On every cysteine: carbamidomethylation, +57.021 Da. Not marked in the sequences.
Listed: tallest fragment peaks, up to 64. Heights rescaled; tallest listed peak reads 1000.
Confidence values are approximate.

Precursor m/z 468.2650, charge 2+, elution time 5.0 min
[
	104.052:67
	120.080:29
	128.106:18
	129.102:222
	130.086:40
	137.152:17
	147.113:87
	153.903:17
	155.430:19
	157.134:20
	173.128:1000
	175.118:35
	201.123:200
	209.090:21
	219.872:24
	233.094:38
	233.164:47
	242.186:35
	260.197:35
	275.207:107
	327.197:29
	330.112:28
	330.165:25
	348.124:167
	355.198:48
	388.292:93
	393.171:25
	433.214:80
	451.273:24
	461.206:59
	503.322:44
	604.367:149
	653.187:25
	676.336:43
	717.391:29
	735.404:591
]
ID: SIMTDIKK
Confidence: secure, 99%
Runners-up: none found
PTMs: none
Formula: C40H74N10O13S
Theoretical neutral mass: 934.5158 Da
Explained intensity: 86%
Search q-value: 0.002
Observed mass: 934.515 Da
Residues whose order the peaks leave open: S1-I2
Fragment annotation: 173.13 a2 | 735.40 y6 | 129.10 y1-H2O | 201.12 b2 | 348.12 MTD internal | 604.37 y5 | 275.21 y2 | 388.29 y3 | 147.11 y1 | 433.21 b4 | 104.05 imm. M | 461.21 IMTD internal | 503.32 y4 | 130.09 y1-NH3 | 233.09 MT internal | 242.19 IK internal | 717.39 y6-H2O | 330.11 MTD-H2O internal | 330.17 TDI internal

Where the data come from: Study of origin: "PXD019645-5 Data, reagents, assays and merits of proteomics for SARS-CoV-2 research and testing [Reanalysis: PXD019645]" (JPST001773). Enzyme: trypsin. The mass spectrometer used for acquisition was Orbitrap Fusion Lumos.